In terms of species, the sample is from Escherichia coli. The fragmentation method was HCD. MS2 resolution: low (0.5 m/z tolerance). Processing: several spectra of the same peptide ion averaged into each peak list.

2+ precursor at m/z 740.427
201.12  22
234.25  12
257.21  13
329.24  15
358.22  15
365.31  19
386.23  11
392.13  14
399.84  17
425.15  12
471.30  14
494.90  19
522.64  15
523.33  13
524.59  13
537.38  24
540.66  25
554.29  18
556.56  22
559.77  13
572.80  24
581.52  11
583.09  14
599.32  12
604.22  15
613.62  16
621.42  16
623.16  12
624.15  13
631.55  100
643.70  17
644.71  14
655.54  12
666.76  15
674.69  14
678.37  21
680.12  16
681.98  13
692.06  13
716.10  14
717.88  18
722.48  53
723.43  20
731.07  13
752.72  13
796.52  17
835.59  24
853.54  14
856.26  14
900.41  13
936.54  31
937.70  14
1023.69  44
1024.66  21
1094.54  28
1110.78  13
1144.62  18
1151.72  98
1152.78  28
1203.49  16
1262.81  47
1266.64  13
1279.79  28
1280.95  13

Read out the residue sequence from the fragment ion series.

The precursor has m/z 740.427 and charge 2+, which gives a neutral mass of 1478.839 Da.

The y ions, taken from the C-terminus, build up from water plus a proton (19.018):
y(n) 365.31: +346.29 = an unresolved gap
y(n) 621.42: +256.11 = a mass that would fit K/Q + K/Q
y(n) 722.48: +101.06 = T
y(n) 835.59: +113.11 = L/I
y(n) 936.54: +100.95 = T
y(n) 1023.69: +87.15 = S
y(n) 1094.54: +70.85 = A
y(n) 1151.72: +57.18 = G
y(n) 1279.79: +128.07 = K/Q
From the last y ion to the whole peptide (MH+): 200.06 = a gap consistent with A + E, or C + P, or L/I + S, or T + V

Starting from a proton (1.007), the b series reads from the N-terminus:
b2 201.12: +200.11 = a gap consistent with A + E, or C + P, or L/I + S, or T + V
b3 329.24: +128.12 = K/Q
b4 386.23: +56.99 = G

Partial sequence: [gap 200.11](K/Q)GASTLT[gap 256.11][gap 346.29]. Any L could be I.

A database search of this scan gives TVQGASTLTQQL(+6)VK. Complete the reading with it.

200.11: TV, 200.116 by calculation
256.11: QQ, 256.117 by calculation
346.29: L(+6)VK, 346.268 by calculation
Total: 1478.840 Da calculated, 1478.839 Da from the precursor.

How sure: 0.99
Peak labels:
| m/z | ion |
|---|---|
| 201.12 | b2 |
| 329.24 | b3 |
| 358.22 | a4 |
| 365.31 | y3 |
| 386.23 | b4 |
| 621.42 | y5 |
| 631.55 | y12-H2O(2+) |
| 722.48 | y6 |
| 723.43 | y6 13C |
| 835.59 | y7 |
| 936.54 | y8 |
| 937.70 | y8 13C |
| 1023.69 | y9 |
| 1024.66 | y9 13C |
| 1094.54 | y10 |
| 1151.72 | y11 |
| 1152.78 | y11 13C |
| 1279.79 | y12 |
| 1280.95 | y12 13C |